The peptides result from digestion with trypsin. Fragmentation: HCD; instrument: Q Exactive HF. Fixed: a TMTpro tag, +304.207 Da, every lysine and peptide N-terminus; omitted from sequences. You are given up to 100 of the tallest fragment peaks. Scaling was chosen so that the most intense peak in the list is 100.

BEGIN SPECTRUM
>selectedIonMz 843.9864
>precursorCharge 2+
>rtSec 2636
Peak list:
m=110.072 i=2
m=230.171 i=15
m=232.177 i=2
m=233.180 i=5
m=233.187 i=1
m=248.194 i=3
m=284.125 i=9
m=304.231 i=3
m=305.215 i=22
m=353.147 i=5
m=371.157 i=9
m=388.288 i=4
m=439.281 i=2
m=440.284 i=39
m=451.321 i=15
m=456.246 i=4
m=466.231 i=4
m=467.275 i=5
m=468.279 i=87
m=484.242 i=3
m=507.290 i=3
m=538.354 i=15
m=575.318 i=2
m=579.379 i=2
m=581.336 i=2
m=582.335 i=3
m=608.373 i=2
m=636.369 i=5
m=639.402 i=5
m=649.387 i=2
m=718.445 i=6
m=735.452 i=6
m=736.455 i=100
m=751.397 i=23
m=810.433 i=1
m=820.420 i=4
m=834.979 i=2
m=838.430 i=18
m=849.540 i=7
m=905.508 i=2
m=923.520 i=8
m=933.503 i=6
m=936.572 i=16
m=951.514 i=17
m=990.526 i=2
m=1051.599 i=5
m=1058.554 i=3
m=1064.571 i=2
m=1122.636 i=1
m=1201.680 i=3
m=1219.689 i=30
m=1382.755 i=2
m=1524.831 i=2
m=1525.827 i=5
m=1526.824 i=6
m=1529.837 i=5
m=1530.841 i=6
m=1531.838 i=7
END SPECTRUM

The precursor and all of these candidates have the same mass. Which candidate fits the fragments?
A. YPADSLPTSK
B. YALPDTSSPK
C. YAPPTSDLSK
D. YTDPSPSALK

Option A. b and y ions matched in the spectrum: 14 for A, 3 for B, 6 for C and 3 for D.

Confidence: 99%
Assigned peaks:
mz,ion
736.455,y4
468.279,b1
440.284,a1
1219.689,y9
751.397,b4
305.215,whole tag
838.430,b5
951.514,b6
936.572,y6
451.321,y1
538.354,y2
284.125,int. PAD
371.157,int. PADS
923.520,a6
849.540,y5
933.503,b6-H2O
718.445,y4-H2O
636.369,b3
1051.599,y7
639.402,y3
820.420,b5-H2O
1201.680,y9-H2O
484.242,int. PADSL
834.979,precursor-H2O(2+)
608.373,a3
810.433,a5
1122.636,y8